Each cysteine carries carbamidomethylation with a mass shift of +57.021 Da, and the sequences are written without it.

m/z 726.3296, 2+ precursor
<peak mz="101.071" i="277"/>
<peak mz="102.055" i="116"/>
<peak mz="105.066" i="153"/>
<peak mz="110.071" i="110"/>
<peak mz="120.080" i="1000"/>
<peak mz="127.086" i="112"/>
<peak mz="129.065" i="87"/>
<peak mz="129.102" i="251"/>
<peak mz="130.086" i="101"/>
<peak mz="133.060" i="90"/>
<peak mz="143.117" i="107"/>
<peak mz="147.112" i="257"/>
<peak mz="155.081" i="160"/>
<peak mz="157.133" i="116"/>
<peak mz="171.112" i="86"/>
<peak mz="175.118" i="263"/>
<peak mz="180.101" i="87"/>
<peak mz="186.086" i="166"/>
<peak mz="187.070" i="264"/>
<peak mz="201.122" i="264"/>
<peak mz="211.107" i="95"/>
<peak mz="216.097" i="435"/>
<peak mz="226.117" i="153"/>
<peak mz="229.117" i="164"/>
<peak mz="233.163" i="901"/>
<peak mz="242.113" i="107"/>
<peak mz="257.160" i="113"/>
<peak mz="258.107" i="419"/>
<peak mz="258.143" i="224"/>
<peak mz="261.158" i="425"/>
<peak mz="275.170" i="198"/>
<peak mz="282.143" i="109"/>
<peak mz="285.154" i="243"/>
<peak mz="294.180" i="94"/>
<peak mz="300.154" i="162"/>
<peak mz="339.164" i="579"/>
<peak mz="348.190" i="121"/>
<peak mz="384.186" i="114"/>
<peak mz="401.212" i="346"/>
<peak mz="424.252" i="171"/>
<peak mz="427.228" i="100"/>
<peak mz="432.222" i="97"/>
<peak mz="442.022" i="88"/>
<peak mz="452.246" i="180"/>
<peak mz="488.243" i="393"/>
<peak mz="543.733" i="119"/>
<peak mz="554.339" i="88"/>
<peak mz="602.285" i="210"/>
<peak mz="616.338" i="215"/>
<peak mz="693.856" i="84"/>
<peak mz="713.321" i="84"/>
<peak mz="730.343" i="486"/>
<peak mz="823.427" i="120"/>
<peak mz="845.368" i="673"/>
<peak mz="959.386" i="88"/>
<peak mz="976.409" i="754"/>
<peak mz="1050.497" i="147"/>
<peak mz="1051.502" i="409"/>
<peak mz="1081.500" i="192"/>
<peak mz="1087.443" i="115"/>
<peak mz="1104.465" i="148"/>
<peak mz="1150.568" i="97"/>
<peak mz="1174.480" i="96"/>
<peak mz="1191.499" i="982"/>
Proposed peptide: LFSQMDQNSPER
Certainty: 0.99
Modified residues: none; Chemical formula: C60H94N18O22S; Monoisotopic mass: 1450.6511 Da; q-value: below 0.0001; Protein match: Golgi to ER traffic protein 4 homolog (GET4, A0A671TY15); Residues: 116-127
Assigned peaks: 101.07 imm(Q) | 102.06 imm(E) | 120.08 imm(F) | 175.12 y1 | 216.10 int. SQ | 233.16 a2 | 261.16 b2 | 348.19 b3 | 384.19 y3-NH3 | 401.21 y3 | 488.24 y4 | 543.73 y9-H2O++ | 602.29 y5 | 713.32 y6-NH3 | 730.34 y6 | 845.37 y7 | 959.39 y8-NH3 | 976.41 y8 | 1087.44 y9-NH3 | 1104.47 y9 | 1174.48 y10-NH3 | 1191.50 y10

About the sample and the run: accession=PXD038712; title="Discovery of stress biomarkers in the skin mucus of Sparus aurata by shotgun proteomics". In terms of species, the sample is from Sparus aurata. Conditions of this sample: material: skin mucus; treatment: repeated net-handling. Digestion: trypsin. For these measurements the instrument was Q Exactive.